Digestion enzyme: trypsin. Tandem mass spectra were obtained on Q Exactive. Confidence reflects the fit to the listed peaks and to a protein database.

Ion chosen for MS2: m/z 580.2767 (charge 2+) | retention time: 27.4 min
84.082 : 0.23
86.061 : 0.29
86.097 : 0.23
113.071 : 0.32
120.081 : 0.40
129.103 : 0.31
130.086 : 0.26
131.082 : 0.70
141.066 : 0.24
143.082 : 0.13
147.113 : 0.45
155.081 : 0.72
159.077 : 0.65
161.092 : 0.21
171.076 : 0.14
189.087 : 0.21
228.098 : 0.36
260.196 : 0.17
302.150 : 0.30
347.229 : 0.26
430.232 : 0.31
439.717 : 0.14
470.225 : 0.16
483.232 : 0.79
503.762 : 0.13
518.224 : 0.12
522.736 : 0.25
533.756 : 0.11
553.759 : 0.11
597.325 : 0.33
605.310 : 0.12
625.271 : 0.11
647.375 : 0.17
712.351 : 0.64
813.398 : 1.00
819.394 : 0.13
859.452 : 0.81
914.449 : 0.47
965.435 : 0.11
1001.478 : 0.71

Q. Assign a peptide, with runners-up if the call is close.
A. GTSTTDSYSLK, very high, 99%

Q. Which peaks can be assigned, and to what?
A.
84.082 imm. K-NH3
86.097 imm. L/I
129.103 y(1)-H2O
130.086 y(1)-NH3
131.082 a(2)
141.066 b(2)-H2O
147.113 y(1)
159.077 b(2)
161.092 int(TS-CO)
171.076 int(TS-H2O)
189.087 int(TS)
228.098 b(3)-H2O
260.196 y(2)
347.229 y(3)
597.325 y(5)
712.351 y(6)
813.398 y(7)
914.449 y(8)
1001.478 y(9)

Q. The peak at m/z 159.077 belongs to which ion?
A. m/z 159.077, ion b(2), the first 2 residues (GT), charge 1+.

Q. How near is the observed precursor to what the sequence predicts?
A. Taking 580.2775 as the calculated m/z, the error equals -1.4 ppm.

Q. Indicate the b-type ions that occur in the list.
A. b2.

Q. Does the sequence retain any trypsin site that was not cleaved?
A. No missed cleavages.